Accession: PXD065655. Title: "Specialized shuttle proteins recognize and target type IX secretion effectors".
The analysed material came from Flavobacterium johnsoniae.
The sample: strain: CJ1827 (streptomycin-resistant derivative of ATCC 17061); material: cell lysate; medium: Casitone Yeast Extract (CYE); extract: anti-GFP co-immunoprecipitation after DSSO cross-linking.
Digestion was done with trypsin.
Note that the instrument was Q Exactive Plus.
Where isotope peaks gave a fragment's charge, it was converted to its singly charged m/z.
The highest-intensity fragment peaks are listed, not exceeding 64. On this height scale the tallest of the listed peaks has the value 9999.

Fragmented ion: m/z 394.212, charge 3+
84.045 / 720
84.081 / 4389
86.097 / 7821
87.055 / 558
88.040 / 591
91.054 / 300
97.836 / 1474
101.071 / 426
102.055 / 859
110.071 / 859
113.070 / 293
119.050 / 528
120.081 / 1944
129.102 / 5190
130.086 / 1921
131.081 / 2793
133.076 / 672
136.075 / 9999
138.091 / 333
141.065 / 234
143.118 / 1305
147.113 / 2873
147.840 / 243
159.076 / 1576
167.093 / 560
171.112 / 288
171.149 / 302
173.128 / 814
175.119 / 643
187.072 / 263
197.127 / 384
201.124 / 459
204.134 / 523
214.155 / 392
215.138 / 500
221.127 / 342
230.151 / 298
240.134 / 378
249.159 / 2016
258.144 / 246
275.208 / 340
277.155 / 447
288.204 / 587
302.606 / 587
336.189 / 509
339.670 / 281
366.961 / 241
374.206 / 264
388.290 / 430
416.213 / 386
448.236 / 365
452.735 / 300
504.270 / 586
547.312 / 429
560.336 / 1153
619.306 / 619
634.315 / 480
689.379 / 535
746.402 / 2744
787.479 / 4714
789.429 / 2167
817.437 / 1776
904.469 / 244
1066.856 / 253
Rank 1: YLSAGEGDIKK (0.99)
Theoretical neutral mass: 1179.6136 Da
Share of listed intensity explained: 66%
Bond coverage: 8 of 10
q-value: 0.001
Termini: one end was not made by the enzyme
Order not shown by the fragments: Y1-L2, G7-D8
Interpreted peaks: {"84.045": "immonium E-18", "84.081": "immonium K-17", "86.097": "immonium L/I", "88.040": "immonium D", "102.055": "immonium E", "129.102": "y1-18", "130.086": "y1-17", "131.081": "internal SA-28", "136.075": "immonium Y", "141.065": "internal SA-18", "147.113": "y1", "159.076": "internal SA", "173.128": "internal LS-28", "187.072": "internal GE", "201.124": "internal LS", "249.159": "a2", "275.208": "y2", "277.155": "b2", "336.189": "a3", "388.290": "y3", "452.735": "y9^2+", "560.336": "y5", "689.379": "y6", "746.402": "y7", "817.437": "y8", "904.469": "y9"}